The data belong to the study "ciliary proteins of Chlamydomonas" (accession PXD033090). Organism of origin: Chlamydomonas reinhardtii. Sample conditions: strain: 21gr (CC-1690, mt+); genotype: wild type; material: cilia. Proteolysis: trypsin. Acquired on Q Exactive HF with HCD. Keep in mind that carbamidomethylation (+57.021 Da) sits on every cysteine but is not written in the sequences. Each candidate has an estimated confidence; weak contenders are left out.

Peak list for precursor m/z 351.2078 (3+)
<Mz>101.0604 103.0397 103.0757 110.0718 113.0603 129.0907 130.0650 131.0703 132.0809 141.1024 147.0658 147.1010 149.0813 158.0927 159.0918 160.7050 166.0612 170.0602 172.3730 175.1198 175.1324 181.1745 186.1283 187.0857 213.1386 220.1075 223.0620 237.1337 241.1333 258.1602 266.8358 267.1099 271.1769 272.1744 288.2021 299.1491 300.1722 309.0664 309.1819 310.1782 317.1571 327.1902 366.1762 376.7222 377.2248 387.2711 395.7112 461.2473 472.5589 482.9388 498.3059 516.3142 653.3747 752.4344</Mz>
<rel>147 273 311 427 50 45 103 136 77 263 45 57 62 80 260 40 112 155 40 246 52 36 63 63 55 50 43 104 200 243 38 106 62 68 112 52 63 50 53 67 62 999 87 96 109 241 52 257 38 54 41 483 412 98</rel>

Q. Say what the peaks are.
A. {"y1": 175.1198, "y2": 288.2021, "y3": 387.2711, "y4": 516.3142, "y5": 653.3747, "y5^2": 327.1902, "y6": 752.4344, "y6^2": 376.7222, "b2": 300.1722, "y1-NH3": 158.0927, "y2-NH3": 271.1769, "y4-H2O": 498.3059, "y7-NH3^2": 461.2473, "a2": 272.1744, "VH internal": 237.1337, "HE internal": 267.1099, "VHE internal": 366.1762, "immonium H": 110.0718, "immonium W": 159.0918}

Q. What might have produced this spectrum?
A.
* LWVHEVLR (prob. 99%)